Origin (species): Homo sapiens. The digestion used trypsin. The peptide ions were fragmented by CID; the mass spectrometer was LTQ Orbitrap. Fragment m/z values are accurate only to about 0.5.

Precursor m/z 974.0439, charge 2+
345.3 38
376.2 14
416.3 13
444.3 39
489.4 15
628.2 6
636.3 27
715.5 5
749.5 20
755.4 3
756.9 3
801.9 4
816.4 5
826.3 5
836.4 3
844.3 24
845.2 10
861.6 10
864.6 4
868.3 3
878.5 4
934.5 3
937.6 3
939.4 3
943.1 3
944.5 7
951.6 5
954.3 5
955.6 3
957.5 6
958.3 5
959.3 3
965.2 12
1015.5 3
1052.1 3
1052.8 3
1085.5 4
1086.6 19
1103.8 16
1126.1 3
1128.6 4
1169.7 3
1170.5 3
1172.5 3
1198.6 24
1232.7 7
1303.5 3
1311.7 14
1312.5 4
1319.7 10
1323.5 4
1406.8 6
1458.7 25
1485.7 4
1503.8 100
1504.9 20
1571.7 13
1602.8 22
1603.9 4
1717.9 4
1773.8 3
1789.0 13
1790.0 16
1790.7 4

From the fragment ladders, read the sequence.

In neutral form, the 2+ precursor at m/z 974.0439 has a mass of 1946.073 Da.

Starting from water plus a proton (19.018), the y series reads from the C-terminus:
y1 376.2: +357.2 = K(+229.16)
y2 489.4: +113.2 = L/I
y3 636.3: +146.9 = F
y4 749.5: +113.2 = L/I
y5 878.5: +129.0 = E
y7 1103.8: +225.3 = a gap that may be P + Q (this step gives no order)
y8 1232.7: +128.9 = E
y9 1319.7: +87.0 = S
y10 1406.8: +87.1 = S
y11 1503.8: +97.0 = P
y12 1602.8: +99.0 = V
Gap from the last y ion to MH+: 344.3 = D with the terminal +229.16

b ladder, read from the N-terminal end, beginning with a proton (1.007):
b1 345.3: +344.3 = D with the terminal +229.16
b2 444.3: +99.0 = V
b4 628.2: +183.9 = a gap that may be A + L/I, or P + S (this step gives no order)
b6 844.3: +216.1 = a gap that may be C + L/I, or D + T, or E + S (this step gives no order)
b? 1198.6: +354.3 = a gap of unknown composition
b? 1311.7: +113.1 = L/I
b? 1458.7: +147.0 = F
b? 1571.7: +113.0 = L/I
MH+ minus water minus the last b ion: 357.4 = K(+229.16)

So far the sequence reads [TMT6plex]-DVPSSE[225.3]ELFLK[TMT6plex], with masses in place of the unread parts. L = Leu or Ile.

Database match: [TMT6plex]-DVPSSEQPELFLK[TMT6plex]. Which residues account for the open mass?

The gap of 225.3 is QP, calculated 225.111.
The peptide's calculated mass is 1946.077 Da.

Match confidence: almost certain, 99%
Peaks accounted for:
- b1, 345.3
- y1, 376.2
- a2, 416.3
- b2, 444.3
- y2, 489.4
- b4, 628.2
- y3, 636.3
- y4, 749.5
- y12(2+), 801.9
- a6, 816.4
- b6, 844.3
- b6 13C, 845.2
- y5, 878.5
- a7, 944.5
- y6-H2O, 957.5
- p-H2O(2+), 965.2
- y7-NH3, 1086.6
- y7, 1103.8
- a9, 1170.5
- b9, 1198.6
- y8, 1232.7
- b10, 1311.7
- y9, 1319.7
- y10, 1406.8
- b11, 1458.7
- y11, 1503.8
- y11 13C, 1504.9
- b12, 1571.7
- y12, 1602.8
- y12 13C, 1603.9